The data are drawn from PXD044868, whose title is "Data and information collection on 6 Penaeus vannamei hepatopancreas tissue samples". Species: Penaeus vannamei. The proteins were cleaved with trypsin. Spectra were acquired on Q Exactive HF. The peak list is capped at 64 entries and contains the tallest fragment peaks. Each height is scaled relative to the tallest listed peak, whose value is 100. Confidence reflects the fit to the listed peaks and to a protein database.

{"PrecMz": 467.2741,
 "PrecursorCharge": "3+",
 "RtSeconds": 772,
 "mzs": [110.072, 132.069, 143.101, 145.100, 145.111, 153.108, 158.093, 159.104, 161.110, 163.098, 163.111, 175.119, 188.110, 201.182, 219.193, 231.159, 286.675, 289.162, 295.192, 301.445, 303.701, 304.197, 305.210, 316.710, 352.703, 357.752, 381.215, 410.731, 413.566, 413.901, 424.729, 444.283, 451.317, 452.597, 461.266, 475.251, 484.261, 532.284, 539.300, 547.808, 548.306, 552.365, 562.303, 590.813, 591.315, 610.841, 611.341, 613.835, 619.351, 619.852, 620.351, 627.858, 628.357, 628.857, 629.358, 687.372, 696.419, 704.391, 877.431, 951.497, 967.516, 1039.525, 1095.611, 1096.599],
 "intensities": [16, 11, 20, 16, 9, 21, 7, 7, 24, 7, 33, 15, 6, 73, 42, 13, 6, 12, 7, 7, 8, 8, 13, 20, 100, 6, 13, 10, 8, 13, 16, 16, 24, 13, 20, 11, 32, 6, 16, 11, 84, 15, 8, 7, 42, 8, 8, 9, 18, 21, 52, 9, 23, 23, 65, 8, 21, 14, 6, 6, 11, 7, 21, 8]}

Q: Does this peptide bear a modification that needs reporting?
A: Yep: an iTRAQ 8-plex tag on the N-terminus and an iTRAQ 8-plex tag on K7.

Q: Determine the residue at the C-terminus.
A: The residue is lysine (K).

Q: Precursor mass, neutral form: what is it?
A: 1398.800 Da = 3 × (m/z − 1.00728).

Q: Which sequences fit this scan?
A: [iTRAQ8plex]-RQDGSTK[iTRAQ8plex] (good, 95%)

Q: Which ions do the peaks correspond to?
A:
b1^2	231.159
b2-NH3^2	286.675
b2^2	295.192
tag ion	305.210
b3^2	352.703
b4^2	381.215
b5^2	424.729
y1	451.317
p-H2O^3	461.266
b6^2	475.251
y2	552.365
b3-NH3	687.372
y4	696.419
b3	704.391

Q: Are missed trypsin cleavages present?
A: The peptide has 1, after R1.

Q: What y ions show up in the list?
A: y1, y2 and y4.

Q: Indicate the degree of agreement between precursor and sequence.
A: Against the calculated m/z of 467.2753, the error is -2.6 ppm.

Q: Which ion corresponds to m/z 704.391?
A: The peak at m/z 704.391 belongs to b3, i.e. the first 3 residues (RQD), charge 1+.